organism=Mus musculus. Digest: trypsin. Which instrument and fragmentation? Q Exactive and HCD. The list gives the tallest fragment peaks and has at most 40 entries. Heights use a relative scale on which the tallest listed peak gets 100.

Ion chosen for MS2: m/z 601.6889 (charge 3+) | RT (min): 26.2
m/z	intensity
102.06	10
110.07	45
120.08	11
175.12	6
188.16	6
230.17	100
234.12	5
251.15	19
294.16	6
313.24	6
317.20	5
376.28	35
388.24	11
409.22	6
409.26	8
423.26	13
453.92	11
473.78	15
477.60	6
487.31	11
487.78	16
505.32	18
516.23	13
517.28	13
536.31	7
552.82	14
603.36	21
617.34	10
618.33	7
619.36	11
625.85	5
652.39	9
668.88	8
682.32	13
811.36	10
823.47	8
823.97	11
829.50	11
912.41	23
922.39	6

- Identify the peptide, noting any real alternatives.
  [TMT6plex]-EK[TMT6plex]EEPLNEK[TMT6plex]
Reliability: 0.99

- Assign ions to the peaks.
  y1: 376.28
y2: 505.32
y3: 619.36
y5: 829.50
b3 2+: 423.26
b4 2+: 487.78
b5 2+: 536.31
y2-H2O: 487.31
immonium E: 102.06
whole tag: 230.17

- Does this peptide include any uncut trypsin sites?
  It contains 1, located after K2.

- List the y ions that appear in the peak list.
  y1, y2, y3 and y5.